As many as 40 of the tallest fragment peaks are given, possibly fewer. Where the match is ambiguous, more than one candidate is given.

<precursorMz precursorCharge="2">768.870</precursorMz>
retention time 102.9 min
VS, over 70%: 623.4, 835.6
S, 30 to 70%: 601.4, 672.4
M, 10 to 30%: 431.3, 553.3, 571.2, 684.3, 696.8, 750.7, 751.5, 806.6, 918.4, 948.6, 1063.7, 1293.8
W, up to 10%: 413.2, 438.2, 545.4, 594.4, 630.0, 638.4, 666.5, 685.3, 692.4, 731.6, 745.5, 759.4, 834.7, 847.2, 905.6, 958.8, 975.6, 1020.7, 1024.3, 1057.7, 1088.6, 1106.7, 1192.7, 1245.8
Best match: ENTEDIYAGIEFK[+8.0142]
Confidence: high
PTMs: a heavy SILAC label on K13
Calculated mass: 1535.7235 Da
Intensity explained: 48%
From protein: Isocitrate dehydrogenase [NADP] (icd, P65099)
Taxon: Staphylococcus aureus
Precursor neutral mass: 1535.725 Da
Explained peaks:
y7 835.6
y5 601.4
y6 672.4
y9 1063.7
b6-H2O 684.3
b5-H2O 571.2
y8 948.6
y3 431.3
b8-H2O 918.4
y11 1293.8
y10 1192.7
y11-H2O(2+) 638.4
b10-H2O 1088.6
y3-H2O 413.2
b10 1106.7
b9-H2O 975.6

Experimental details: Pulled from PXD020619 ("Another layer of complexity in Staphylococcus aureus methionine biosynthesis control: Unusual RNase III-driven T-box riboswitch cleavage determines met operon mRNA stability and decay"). This one is from Staphylococcus aureus subsp. aureus str. Newman. Proteolysis was carried out with trypsin. The spectra were recorded with CID fragmentation. MS2 resolution: low (0.5 m/z tolerance).